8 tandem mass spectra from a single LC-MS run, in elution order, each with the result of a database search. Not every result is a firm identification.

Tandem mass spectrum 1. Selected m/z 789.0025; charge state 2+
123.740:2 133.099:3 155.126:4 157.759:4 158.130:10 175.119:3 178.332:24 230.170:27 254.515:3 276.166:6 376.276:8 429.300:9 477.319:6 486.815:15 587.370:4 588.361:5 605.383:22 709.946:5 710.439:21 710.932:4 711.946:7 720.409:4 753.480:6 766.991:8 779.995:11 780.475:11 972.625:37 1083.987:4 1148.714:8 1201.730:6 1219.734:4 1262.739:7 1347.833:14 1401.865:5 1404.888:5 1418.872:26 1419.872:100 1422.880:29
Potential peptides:
* AK[+229.1629]AK[+229.1629]DQTK[+229.1629] - 99%
Peak annotations:
whole tag: 230.170
y1: 376.276
b2: 429.300
y2: 477.319
b5++: 486.815
y3-H2O: 587.370
y3-NH3: 588.361
y3: 605.383
y4: 720.409
y7++: 753.480
precursor-H2O++: 779.995
b5: 972.625
y6: 1148.714
b7: 1201.730

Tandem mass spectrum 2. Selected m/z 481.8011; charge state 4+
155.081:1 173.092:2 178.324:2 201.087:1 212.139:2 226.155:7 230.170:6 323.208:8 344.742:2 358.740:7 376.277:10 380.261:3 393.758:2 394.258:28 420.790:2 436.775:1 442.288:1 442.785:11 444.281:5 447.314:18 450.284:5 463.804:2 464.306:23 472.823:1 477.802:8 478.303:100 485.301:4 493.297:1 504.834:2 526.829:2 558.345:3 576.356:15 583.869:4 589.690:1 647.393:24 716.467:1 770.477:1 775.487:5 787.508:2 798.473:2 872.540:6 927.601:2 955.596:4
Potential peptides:
* K[+229.1629]EAPAPPK[+229.1629]AEAK[+229.1629] - 35%
* [+229.1629]-KEAPAPPK[+229.1629]AEAK[+229.1629] - 35%
Peak annotations for the leading candidate:
whole tag: 230.170
y1: 376.277
y2: 447.314
b9+++: 450.284
b10+++: 493.297
b3: 558.345
y3: 576.356
y4: 647.393

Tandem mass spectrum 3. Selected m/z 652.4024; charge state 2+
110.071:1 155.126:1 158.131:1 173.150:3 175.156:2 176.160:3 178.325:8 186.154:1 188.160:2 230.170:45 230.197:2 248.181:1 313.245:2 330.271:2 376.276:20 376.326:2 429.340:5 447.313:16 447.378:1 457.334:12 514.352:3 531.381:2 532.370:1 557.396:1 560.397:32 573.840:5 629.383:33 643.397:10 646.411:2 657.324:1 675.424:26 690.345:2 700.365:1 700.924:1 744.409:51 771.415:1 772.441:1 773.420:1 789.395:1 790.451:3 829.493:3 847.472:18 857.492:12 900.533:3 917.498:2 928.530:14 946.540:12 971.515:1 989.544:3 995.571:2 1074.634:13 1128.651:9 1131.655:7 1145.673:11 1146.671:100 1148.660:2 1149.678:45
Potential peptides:
* K[+229.1629]VGDDIAK[+229.1629] - 85%
* [+229.1629]-KVGDDIAK[+229.1629] - 10%
Peak annotations for the leading candidate:
whole tag: 230.170
a1: 330.271
y1: 376.276
a2: 429.340
y2: 447.313
b2: 457.334
b3: 514.352
y3: 560.397
b4: 629.383
precursor-H2O++: 643.397
y4: 675.424
b5: 744.409
y5-H2O: 772.441
y5-NH3: 773.420
y5: 790.451
a6: 829.493
y6: 847.472
b6: 857.492
a7: 900.533
b7: 928.530
y7: 946.540

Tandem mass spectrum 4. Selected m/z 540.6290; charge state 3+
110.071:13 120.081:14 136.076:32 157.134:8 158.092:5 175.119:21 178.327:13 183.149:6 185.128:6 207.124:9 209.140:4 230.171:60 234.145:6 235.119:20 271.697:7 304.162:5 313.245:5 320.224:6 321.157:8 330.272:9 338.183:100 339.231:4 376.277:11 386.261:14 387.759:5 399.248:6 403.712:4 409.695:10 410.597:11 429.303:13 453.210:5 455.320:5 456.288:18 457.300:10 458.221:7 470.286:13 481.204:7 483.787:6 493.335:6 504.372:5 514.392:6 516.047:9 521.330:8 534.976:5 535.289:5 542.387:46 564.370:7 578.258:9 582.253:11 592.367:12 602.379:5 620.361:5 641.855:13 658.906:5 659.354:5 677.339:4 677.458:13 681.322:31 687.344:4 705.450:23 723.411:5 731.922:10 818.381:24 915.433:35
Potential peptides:
* IAK[+229.1629]YPHVEDYR - 99%
Peak annotations:
imm. H: 110.071
imm. Y: 136.076
a2: 157.134
y1-NH3: 158.092
y1: 175.119
b2: 185.128
internal-PH-CO: 207.124
whole tag: 230.171
internal-PH: 235.119
b3++: 271.697
y2-NH3: 321.157
y2: 338.183
y6++: 409.695
internal-AK[+229.1629]: 429.303
y3: 453.210
y7++: 458.221
b6++: 470.286
internal-HVED: 481.204
internal-K[+229.1629]Y-CO: 493.335
a3: 514.392
internal-K[+229.1629]Y: 521.330
b3: 542.387
internal-PHVED: 578.258
y4: 582.253
internal-AK[+229.1629]Y: 592.367
b9++: 641.855
a4: 677.458
y5: 681.322
b4: 705.450
y6: 818.381
y7: 915.433

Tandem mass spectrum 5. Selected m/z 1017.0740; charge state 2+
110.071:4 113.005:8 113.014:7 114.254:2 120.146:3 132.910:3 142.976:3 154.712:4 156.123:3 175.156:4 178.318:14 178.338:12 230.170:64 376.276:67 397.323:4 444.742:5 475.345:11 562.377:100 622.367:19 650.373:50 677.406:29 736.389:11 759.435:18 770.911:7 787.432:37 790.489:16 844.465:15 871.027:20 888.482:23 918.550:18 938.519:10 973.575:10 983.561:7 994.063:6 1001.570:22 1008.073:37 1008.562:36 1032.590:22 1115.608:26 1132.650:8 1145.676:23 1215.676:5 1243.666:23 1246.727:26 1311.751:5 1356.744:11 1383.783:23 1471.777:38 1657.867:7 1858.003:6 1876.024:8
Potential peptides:
* [+229.1629]-GYK[+72.0211]HTLNQIDSVK[+229.1629] - 75%
Peak annotations:
imm. H: 110.071
whole tag: 230.170
y1: 376.276
y2: 475.345
y3: 562.377
b3: 650.373
y4: 677.406
b10++: 736.389
a4: 759.435
b4: 787.432
y5: 790.489
b5: 888.482
y6: 918.550
a6: 973.575
b6-H2O: 983.561
b6: 1001.570
precursor-H2O++: 1008.073
precursor-NH3++: 1008.562
y7: 1032.590
b7: 1115.608
y8: 1145.676
a8: 1215.676
b8: 1243.666
y9: 1246.727
b9: 1356.744
y10: 1383.783
b10: 1471.777
b12: 1657.867

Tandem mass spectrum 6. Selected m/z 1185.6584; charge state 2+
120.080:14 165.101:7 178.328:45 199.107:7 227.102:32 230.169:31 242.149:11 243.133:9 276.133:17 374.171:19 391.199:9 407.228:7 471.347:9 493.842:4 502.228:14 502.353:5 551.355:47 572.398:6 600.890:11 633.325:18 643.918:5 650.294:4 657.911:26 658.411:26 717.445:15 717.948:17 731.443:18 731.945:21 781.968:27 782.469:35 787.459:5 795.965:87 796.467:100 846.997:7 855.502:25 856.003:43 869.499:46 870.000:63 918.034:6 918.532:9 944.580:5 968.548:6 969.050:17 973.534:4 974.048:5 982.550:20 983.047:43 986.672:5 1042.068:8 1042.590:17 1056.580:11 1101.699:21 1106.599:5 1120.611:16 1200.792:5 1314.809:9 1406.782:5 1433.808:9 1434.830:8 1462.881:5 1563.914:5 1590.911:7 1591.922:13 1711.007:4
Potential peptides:
* [+229.1629]-KLTGK[+229.1629]DVNFEFPEFQL - 95%
Peak annotations:
imm. F: 120.080
whole tag: 230.169
y2-H2O: 242.149
y2-NH3: 243.133
internal-EFP: 374.171
y3: 407.228
b2: 471.347
internal-PEFQ: 502.228
b3: 572.398
y5: 633.325
b8++: 657.911
b8++ iso1: 658.411
b9++: 731.443
b9++ iso1: 731.945
b10-NH3++: 787.459
b10++: 795.965
b10++ iso1: 796.467
b11++: 869.499
b11++ iso1: 870.000
b12++: 918.034
b12++ iso1: 918.532
b13-H2O++: 973.534
b13-NH3++: 974.048
b13++: 982.550
b13++ iso1: 983.047
b5: 986.672
b6: 1101.699
b8: 1314.809
b10: 1590.911
b10 iso1: 1591.922

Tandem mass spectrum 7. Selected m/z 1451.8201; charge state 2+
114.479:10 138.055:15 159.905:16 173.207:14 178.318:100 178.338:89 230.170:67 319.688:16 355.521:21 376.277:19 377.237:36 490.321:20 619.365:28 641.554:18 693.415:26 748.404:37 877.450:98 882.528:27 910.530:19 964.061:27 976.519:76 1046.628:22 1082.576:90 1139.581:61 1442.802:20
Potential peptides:
* [+229.1629]-FLEEEVYPLLK[+229.1629]PYESVMK[+229.1629] picked at isotope +1 - 99%
Peak annotations:
whole tag: 230.170
y1: 376.277
b1: 377.237
b2: 490.321
b3: 619.365
y4: 693.415
b4: 748.404
b5: 877.450
b11++: 910.530
b6: 976.519
y7: 1082.576
b7: 1139.581
precursor-NH3++: 1442.802

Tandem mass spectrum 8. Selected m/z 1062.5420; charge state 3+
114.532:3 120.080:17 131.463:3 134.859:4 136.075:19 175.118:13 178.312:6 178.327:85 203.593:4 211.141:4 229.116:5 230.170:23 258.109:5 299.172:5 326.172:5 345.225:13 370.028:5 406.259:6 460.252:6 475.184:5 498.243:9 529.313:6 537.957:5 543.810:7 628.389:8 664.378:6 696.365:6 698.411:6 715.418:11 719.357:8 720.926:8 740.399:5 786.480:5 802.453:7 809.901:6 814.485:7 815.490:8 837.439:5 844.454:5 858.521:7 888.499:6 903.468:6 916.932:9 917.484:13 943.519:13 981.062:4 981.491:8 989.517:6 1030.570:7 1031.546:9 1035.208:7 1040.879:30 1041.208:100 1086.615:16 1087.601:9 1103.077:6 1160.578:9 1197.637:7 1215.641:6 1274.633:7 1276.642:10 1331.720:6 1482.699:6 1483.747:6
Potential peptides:
* [+229.1629]-M[+15.9949]FTAGIDLMDMASDILQPK[+229.1629]GDDVAR picked at isotope +1 - 90%
Peak annotations:
imm. F: 120.080
y1: 175.118
whole tag: 230.170
y3: 345.225
y4: 460.252
y8++: 543.810
y10++: 664.378
b4: 696.365
y11++: 720.926
b7: 981.491
precursor-CH4SO+++: 1040.879
precursor-CH4SO+++ iso1: 1041.208
y8: 1086.615
y9-NH3: 1197.637
b10-CH4SO: 1276.642

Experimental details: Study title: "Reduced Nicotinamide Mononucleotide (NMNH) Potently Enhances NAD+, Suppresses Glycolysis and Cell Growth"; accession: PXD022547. Source species: Homo sapiens. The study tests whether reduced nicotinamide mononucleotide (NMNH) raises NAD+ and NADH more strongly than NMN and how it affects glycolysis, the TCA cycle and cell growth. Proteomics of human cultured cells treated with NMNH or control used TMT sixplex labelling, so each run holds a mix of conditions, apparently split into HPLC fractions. The sample: material: cultured cells. Enzyme: trypsin. MS2 spectra: HCD, acquired on Orbitrap Fusion Lumos.